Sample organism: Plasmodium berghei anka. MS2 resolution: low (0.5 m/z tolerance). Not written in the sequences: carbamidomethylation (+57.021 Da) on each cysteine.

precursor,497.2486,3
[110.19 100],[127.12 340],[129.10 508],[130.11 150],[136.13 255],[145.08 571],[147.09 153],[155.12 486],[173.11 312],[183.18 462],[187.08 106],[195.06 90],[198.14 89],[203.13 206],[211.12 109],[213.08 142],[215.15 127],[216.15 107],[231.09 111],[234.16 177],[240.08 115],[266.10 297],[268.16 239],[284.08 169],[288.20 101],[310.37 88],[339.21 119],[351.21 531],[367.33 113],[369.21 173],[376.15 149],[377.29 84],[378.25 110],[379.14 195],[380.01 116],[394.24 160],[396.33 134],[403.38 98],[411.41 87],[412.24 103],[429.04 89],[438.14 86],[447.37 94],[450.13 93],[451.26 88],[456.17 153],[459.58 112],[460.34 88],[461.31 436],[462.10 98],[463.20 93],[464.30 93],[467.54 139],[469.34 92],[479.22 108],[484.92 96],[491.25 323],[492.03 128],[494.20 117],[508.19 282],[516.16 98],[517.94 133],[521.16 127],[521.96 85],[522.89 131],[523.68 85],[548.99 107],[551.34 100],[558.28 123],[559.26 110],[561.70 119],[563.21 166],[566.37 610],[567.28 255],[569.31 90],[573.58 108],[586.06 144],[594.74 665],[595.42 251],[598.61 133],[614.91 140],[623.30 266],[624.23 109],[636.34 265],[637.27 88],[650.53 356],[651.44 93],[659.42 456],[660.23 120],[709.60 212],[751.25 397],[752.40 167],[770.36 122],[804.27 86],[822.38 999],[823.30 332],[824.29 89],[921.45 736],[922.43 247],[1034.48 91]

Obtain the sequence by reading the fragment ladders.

The precursor at m/z 497.2486 with charge 3+ has a neutral mass of 1488.724 Da.

From the C-terminus, the y series, with water plus one proton (19.018) as its origin:
y1 147.09: +128.07 = K/Q
y2 234.16: +87.07 = S
y3 394.24: +160.08 = C(+57.02)
y4 508.19: +113.95 = N
y5 636.34: +128.15 = K/Q
y6 751.25: +114.91 = D
y7 822.38: +71.13 = A
y8 921.45: +99.07 = V
y9 1034.48: +113.03 = L/I
Last y ion to whole peptide (MH+): 455.25 = an unresolved gap

b series, read from the N-terminus, beginning at a proton (1.007):
b2 173.11: +172.10 = a gap (could be A + T, or D + G, in either order)
b? 456.17: +283.06 = a gap (could be P + W, in either order)
b? 569.31: +113.14 = L/I

Combined: [172.10 Da][283.06 Da]LVAD(K/Q)NCS(K/Q). These steps give only the mass of each gap. L = Leu or Ile.

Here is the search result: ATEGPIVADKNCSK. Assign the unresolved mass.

The gap of 172.10 is AT, calculated 172.085.
The gap of 283.06 is EGP, calculated 283.117.
The whole peptide comes to 1488.724 Da, against 1488.724 measured.

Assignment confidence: 99%
Fragment assignments: 129.10: y1-H2O | 145.08: a2 | 147.09: y1 | 155.12: b2-H2O | 173.11: b2 | 234.16: y2 | 284.08: b3-H2O | 376.15: y3-H2O or y6++ | 394.24: y3 | 456.17: b5 | 461.31: y8++ | 491.25: precursor-H2O+++ | 508.19: y4 | 517.94: y9++ | 548.99: b11++ | 566.37: y10++ | 569.31: b6 | 594.74: y11++ | 636.34: y5 | 637.27: y5 M+1 | 659.42: y12++ | 751.25: y6 | 752.40: y6 M+1 | 822.38: y7 | 823.30: y7 M+1 | 921.45: y8 | 922.43: y8 M+1 | 1034.48: y9